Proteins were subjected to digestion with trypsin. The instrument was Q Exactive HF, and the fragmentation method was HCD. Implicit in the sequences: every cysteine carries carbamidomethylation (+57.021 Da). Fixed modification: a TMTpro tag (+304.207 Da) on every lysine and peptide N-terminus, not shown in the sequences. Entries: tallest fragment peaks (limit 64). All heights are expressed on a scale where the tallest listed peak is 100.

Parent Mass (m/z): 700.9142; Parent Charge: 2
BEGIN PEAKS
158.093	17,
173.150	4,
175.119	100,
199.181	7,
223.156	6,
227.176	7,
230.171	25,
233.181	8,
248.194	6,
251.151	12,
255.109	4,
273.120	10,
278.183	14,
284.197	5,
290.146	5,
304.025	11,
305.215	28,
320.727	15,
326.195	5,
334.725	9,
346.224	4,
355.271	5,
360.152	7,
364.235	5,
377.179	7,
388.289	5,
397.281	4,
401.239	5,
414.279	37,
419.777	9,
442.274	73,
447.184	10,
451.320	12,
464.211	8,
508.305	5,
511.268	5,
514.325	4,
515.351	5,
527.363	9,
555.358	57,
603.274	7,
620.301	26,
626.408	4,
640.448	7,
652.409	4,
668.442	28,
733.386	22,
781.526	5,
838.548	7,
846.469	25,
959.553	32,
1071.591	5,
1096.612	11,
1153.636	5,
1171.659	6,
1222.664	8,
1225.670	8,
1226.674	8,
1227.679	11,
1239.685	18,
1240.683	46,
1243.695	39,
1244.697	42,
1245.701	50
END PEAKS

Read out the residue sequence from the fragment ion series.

The precursor is at m/z 700.9142, its charge is 2+, and its neutral mass is 1399.814 Da.

From a start of water plus a proton (19.018), the y ions read from the C-terminal end:
y1 175.119: +156.101 = R
y2 290.146: +115.027 = D
y3 377.179: +87.033 = S
y4 464.211: +87.032 = S
y? 620.301: +156.090 = a gap (could be R, or G + V, in either order)
y? 733.386: +113.085 = L/I
y? 846.469: +113.083 = L/I
y? 959.553: +113.084 = L/I
From the final y ion to the full peptide (MH+): 441.27 = H with the terminal +304.21

b ions: N-terminus first, starting mass one proton (1.007):
b1 442.274: +441.267 = H with the terminal +304.21
b2 555.358: +113.084 = L/I
b3 668.442: +113.084 = L/I
b4 781.526: +113.084 = L/I
b5 838.548: +57.022 = G

Across the two ladders, b 838.548 to the complement of y 464.211: 99.07 = V

This spectrum was matched to HLIIGVSSDR, which has a computed mass of 1399.811 Da. The mass differences alone cannot distinguish L from I.

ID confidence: 99%
Peak labels:
- y1-17, 158.093
- y1, 175.119
- int LI-28, 199.181
- int LI, 227.176
- y2-17, 273.120
- int IIG, 284.197
- y2, 290.146
- intact tag, 305.215
- y3-17, 360.152
- y3, 377.179
- int LIIG, 397.281
- a1, 414.279
- b5^2, 419.777
- b1, 442.274
- y4-17, 447.184
- y4, 464.211
- a2, 527.363
- b2, 555.358
- y6-17, 603.274
- y6, 620.301
- a3, 640.448
- b3, 668.442
- y7, 733.386
- b4, 781.526
- b5, 838.548
- y8, 846.469
- y9, 959.553